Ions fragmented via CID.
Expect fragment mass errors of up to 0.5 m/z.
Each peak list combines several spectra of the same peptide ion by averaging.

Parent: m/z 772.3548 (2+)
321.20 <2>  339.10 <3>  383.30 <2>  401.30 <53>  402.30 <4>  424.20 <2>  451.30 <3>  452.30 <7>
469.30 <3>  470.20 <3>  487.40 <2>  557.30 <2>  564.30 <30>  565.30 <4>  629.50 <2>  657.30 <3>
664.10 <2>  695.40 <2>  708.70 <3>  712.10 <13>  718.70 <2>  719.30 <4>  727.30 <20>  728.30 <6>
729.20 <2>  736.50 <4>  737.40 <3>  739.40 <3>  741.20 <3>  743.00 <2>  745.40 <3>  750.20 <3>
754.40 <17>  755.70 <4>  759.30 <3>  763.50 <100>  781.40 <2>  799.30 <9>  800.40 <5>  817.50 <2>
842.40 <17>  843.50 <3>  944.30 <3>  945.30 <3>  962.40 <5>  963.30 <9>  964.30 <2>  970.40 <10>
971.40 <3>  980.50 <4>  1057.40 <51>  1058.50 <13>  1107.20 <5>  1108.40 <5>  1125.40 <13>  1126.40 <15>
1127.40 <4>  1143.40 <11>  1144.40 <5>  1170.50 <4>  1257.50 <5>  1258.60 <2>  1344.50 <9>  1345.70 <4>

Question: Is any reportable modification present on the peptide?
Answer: No reportable modification.

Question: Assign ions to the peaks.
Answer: 401.30 (y3) | 564.30 (y4) | 727.30 (y5) | 842.40 (y6) | 970.40 (y7) | 1057.40 (y8) | 1170.50 (y9) | 1257.50 (y10) | 1344.50 (y11) | 487.40 (b5) | 817.50 (b8) | 980.50 (b9) | 1143.40 (b10) | 469.30 (b5-H2O) | 470.20 (b5-NH3) | 557.30 (b6-NH3) | 799.30 (b8-H2O) | 962.40 (b9-H2O) | 963.30 (b9-NH3) | 1125.40 (b10-H2O) | 1126.40 (b10-NH3) | 763.50 (p-H2O 2+) | 402.30 (y3 isotope) | 565.30 (y4 isotope) | 728.30 (y5 isotope) | 843.50 (y6 isotope) | 964.30 (b9-NH3 isotope) | 971.40 (y7 isotope) | 1058.50 (y8 isotope) | 1127.40 (b10-NH3 isotope) | 1144.40 (b10 isotope) | 1258.60 (y10 isotope) | 1345.70 (y11 isotope)

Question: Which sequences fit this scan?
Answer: {"QASSISQDYYPER": 0.99}